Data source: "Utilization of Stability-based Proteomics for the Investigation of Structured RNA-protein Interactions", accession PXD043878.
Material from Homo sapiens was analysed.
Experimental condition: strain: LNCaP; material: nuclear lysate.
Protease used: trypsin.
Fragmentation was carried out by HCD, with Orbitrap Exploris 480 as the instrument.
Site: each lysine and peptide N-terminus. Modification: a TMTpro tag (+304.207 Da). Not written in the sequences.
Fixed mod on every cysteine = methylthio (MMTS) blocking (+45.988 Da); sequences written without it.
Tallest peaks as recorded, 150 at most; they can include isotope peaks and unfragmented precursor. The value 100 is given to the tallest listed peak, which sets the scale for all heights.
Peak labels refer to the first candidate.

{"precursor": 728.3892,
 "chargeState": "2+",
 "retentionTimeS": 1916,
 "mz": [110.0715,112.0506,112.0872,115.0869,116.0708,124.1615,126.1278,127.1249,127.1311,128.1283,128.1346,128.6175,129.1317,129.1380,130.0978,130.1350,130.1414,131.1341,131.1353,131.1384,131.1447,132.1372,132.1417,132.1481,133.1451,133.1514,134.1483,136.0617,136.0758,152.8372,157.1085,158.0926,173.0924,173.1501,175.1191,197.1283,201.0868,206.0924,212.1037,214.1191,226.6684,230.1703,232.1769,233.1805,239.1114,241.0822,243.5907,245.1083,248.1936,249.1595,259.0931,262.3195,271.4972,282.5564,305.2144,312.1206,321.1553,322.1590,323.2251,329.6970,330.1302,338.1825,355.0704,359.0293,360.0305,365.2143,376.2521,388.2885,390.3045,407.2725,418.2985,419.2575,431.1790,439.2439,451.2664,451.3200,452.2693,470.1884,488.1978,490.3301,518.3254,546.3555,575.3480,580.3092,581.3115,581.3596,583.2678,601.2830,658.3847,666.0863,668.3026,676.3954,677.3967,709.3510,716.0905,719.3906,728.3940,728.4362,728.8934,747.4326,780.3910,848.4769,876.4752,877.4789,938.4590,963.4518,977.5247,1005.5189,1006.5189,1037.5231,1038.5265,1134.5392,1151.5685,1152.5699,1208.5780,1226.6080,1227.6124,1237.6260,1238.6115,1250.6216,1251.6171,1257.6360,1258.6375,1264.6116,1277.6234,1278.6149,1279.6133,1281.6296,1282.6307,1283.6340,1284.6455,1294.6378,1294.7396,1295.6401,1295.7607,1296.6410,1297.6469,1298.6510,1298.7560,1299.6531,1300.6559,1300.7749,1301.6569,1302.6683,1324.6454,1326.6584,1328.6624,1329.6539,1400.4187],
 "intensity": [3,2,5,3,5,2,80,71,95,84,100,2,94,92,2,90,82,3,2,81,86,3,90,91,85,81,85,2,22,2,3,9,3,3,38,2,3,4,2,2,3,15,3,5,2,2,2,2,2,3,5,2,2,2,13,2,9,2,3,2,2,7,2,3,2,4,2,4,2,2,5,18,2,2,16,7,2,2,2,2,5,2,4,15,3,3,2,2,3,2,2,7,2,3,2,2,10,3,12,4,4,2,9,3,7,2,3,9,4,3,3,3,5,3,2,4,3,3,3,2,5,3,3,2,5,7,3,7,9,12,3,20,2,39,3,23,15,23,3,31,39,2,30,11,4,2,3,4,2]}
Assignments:
m/z 175.1191: y(1)+ +R
m/z 338.1825: y(2)+ +Y
m/z 451.2664: y(3)+ +L
m/z 580.3092: y(4)+ +E
m/z 709.3510: y(5)+ +E
m/z 780.3910: y(6)+ +A
m/z 938.4590: y(8)+ +GT
m/z 1037.5231: y(9)+ +V
m/z 419.2575: b(1)+ +N
m/z 518.3254: b(2)+ +V
m/z 575.3480: b(3)+ +G
m/z 676.3954: b(4)+ +T
m/z 747.4326: b(5)+ +A
m/z 876.4752: b(6)+ +E
m/z 1005.5189: b(7)+ +E
m/z 157.1085: y(1)-H2O+
m/z 158.0926: y(1)-NH3+
m/z 321.1553: y(2)-NH3+
m/z 658.3847: b(4)-H2O+
m/z 490.3301: a(2)+
m/z 848.4769: a(6)+
m/z 977.5247: a(7)+
m/z 719.3906: precursor-H2O++
m/z 728.3940: precursor++
m/z 312.1206: internal-AEE-H2O
m/z 330.1302: internal-AEE
m/z 431.1790: internal-TAEE
m/z 112.0872: Imm-R-NH3
m/z 136.0758: Imm-Y
m/z 305.2144: whole tag
m/z 126.1278: reporter ion
m/z 127.1249: reporter ion
m/z 127.1311: reporter ion
m/z 128.1283: reporter ion
m/z 128.1346: reporter ion
m/z 129.1317: reporter ion
m/z 129.1380: reporter ion
m/z 130.1350: reporter ion
m/z 130.1414: reporter ion
m/z 131.1341: reporter ion
m/z 131.1353: reporter ion
m/z 131.1384: reporter ion
m/z 131.1447: reporter ion
m/z 132.1372: reporter ion
m/z 132.1417: reporter ion
m/z 132.1481: reporter ion
m/z 133.1451: reporter ion
m/z 133.1514: reporter ion
m/z 134.1483: reporter ion
m/z 322.1590: y(2)-NH3+ isotope
m/z 452.2693: y(3)+ isotope
m/z 581.3115: y(4)+ isotope
m/z 677.3967: b(4)+ isotope
m/z 728.8934: precursor++ isotope
m/z 877.4789: b(6)+ isotope
m/z 1006.5189: b(7)+ isotope
m/z 1038.5265: y(9)+ isotope
Hits:
  NVGTAEELYR (almost certain)
Mods: only the fixed ones
Chemical formula: C57[13C]7H103N15[15N]2O21
Precursor error: -3.5 ppm
Intensity explained: 77%
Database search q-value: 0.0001
Protein's organism: Homo sapiens
Order not fixed by the main ion series: none